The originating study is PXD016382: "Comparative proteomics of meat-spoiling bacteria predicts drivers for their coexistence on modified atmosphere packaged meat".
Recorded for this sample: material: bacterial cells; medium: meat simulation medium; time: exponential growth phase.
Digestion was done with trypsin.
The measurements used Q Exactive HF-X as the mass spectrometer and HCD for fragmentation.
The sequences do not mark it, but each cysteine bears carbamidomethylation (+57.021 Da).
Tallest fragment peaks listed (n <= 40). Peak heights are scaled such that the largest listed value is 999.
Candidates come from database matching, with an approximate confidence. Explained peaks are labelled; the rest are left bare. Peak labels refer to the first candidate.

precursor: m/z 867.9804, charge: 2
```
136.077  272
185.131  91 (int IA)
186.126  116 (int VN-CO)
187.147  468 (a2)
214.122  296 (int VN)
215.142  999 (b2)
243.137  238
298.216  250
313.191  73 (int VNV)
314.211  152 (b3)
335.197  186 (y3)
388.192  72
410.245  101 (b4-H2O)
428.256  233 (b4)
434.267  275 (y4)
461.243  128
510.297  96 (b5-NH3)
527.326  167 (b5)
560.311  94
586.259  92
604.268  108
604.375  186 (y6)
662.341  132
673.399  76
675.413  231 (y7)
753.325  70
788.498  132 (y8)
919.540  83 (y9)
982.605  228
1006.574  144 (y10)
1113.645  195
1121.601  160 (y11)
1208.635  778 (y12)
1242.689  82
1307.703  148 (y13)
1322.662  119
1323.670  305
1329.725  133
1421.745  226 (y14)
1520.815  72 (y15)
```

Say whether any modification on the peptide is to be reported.
Nope.

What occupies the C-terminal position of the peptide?
K = lysine.

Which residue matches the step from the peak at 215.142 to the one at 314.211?
Gap: 99.069 | Match: valine (V) | Residue mass: 99.068

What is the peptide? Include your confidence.
TLVNVSDSMIAGIVTSK
Confidence: 0.99
Competing matches: none
Probable co-eluting peptide: EIYSEMLPVLVEGQK (2+, m/z 867.96): 243.14 is b2 | 461.24 is y4 | 560.31 is y5 | 673.40 is y6 | 753.33 is b6 | 982.61 is y9 | 1113.65 is y10 | 1242.69 is y11 | 1329.73 is y12